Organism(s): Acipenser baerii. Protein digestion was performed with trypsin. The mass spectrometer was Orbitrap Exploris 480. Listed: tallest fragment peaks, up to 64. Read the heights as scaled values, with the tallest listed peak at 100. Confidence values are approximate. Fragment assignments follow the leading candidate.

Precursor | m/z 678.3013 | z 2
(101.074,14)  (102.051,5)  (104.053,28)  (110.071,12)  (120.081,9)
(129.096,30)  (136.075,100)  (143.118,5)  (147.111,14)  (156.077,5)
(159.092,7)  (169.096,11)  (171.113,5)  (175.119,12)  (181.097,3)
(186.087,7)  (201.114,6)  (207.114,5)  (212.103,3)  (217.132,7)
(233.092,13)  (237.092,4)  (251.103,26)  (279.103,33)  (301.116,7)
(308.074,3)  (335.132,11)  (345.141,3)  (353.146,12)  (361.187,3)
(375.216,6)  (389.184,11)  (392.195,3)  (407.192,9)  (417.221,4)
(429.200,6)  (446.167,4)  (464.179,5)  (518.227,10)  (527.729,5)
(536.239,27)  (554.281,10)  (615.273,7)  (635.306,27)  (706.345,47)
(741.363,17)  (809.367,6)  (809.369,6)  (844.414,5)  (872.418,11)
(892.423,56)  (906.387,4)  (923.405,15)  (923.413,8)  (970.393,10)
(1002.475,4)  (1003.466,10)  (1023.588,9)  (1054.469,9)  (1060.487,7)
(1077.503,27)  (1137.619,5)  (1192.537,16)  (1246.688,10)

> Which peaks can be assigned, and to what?
147.111 -> y1, 407.192 -> y3, 536.239 -> y4, 635.306 -> y5, 706.345 -> y6, 892.423 -> y7, 1077.503 -> y9, 1192.537 -> y10, 279.103 -> b2, 464.179 -> b4, 389.184 -> y3-H2O, 518.227 -> y4-H2O, 1002.475 -> y8-H2O, 1003.466 -> y8-NH3, 1060.487 -> y9-NH3, 446.167 -> b4-H2O, 251.103 -> a2, 143.118 -> int(AV-CO), 171.113 -> int(AV), 186.087 -> int(GQ), 301.116 -> int(DGQ), 429.200 -> int(AVEE), 104.053 -> M immonium, 136.075 -> Y immonium, 159.092 -> W immonium

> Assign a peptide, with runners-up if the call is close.
YDGQWAVEEMK [confident, 99%]

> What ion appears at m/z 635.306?
m/z 635.306 corresponds to y5, i.e. the last 5 residues (VEEMK), charge 1+.

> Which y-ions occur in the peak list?
y1, y3, y4, y5, y6, y7, y9 and y10.

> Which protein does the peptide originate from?
Alpha-1,3-mannosyl-glycoprotein 4-beta-N-acetylglucosaminyltransferase B (EOD39_14626, A0A662YLG8, Acipenser ruthenus), residues 618 to 628 (shared; other genes: 2).

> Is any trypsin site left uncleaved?
None present.